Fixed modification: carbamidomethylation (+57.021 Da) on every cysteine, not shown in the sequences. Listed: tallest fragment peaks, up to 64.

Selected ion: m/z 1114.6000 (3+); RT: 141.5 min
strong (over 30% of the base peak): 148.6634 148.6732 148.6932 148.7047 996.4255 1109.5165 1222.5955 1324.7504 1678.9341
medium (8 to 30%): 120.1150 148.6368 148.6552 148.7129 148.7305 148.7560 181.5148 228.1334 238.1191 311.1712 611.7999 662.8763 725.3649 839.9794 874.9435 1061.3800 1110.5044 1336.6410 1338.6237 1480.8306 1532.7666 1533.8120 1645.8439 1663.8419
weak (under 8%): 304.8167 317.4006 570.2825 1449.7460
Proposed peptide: HLEGISDEDIINITLPTGVPILLELDENLR
ID confidence: strong
Molecular formula: C148H245N37O50
Calculated mass: 3340.7766 Da
Share of listed intensity explained: 52%
Bond coverage: 8 of 29
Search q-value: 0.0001
Observed mass: 3340.778 Da
Order taken from the database: H1-D9, T14-L15, P16-T17, G18-V19, P20-R30
Assigned peaks: 1678.9341 is y15; 1324.7504 is y11; 1109.5165 is b10; 1222.5955 is b11; 996.4255 is b9; 1663.8419 is b15; 611.7999 is b11²⁺; 1336.6410 is b12; 725.3649 is b13²⁺; 1480.8306 is y13; 228.1334 is IN internal; 1645.8439 is b15-H2O; 662.8763 is y11²⁺; 1532.7666 is b14-H2O; 839.9794 is y15²⁺

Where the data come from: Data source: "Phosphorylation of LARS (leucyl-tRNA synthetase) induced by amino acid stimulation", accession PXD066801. Derived from Homo sapiens. Proteins were cut into peptides with trypsin. The instrument in this experiment was Orbitrap Eclipse.